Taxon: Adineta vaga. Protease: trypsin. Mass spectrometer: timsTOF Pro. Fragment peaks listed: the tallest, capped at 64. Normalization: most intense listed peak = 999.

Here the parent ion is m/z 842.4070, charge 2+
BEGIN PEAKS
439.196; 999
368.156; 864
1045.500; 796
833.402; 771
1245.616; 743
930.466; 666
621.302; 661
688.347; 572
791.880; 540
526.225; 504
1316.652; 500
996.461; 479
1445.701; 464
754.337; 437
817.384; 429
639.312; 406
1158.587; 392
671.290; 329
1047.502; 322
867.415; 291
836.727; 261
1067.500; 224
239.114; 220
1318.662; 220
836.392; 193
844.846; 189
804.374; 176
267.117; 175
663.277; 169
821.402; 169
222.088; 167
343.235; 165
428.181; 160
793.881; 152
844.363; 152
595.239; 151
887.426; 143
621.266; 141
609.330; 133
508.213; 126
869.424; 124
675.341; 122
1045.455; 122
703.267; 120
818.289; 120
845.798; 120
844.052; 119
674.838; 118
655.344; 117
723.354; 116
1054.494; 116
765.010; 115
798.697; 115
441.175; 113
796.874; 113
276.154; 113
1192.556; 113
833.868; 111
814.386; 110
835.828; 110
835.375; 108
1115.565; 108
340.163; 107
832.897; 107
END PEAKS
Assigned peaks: 343.235: y3; 688.347: y6; 817.384: y7; 930.466: y8; 1045.500: y9; 1158.587: y10; 1245.616: y11; 1316.652: y12; 1445.701: y13; 723.354: y13++; 791.880: y14++; 239.114: b2; 368.156: b3; 439.196: b4; 526.225: b5; 639.312: b6; 754.337: b7; 867.415: b8; 996.461: b9; 1067.500: b10; 671.290: b12++; 508.213: b5-H2O; 621.302: b6-H2O; 340.163: a3; 833.402: parent-H2O++
Proposed peptide: THEASIDLEANC(cam)PVK
Assignment confidence: firm
Modifications: carbamidomethylation on C12; Theoretical neutral mass: 1682.7934 Da; Mass error: +3.6 ppm; Bonds covered: 11 of 14; Order not shown by the fragments: N11-C12, P13-K15